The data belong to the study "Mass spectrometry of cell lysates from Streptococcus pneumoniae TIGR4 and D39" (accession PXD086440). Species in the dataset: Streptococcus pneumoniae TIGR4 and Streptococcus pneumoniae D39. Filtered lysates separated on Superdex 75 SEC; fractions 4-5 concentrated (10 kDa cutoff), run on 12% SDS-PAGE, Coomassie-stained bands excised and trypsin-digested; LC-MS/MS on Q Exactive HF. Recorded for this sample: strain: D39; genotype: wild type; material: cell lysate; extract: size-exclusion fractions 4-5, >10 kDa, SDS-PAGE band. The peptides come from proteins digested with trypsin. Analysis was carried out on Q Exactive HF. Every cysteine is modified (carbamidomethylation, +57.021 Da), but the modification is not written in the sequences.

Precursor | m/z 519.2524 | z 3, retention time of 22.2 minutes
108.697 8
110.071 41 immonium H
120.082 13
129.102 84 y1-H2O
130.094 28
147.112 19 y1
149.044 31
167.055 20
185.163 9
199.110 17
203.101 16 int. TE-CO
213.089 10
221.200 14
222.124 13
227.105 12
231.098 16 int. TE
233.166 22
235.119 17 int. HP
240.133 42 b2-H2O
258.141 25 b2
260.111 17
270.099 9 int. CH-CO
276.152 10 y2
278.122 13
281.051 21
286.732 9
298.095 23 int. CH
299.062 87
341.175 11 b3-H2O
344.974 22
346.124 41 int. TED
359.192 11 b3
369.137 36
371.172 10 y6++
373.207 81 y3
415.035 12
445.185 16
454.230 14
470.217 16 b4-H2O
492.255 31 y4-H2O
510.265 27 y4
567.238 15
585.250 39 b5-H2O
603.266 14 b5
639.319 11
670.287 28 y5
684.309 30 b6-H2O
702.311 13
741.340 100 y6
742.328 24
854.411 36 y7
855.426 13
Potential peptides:
#1 EKTEDVIACHPEK, 99%
PTMs: only the fixed ones
Formula: C65H106N18O24S
Theoretical neutral mass: 1554.7348 Da
Precursor mass error: +0.4 ppm
Matched intensity: 60%
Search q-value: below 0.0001
Species: Streptococcus pneumoniae
Neutral mass: 1554.735 Da
Order taken from the database: E1-K2, E4-D5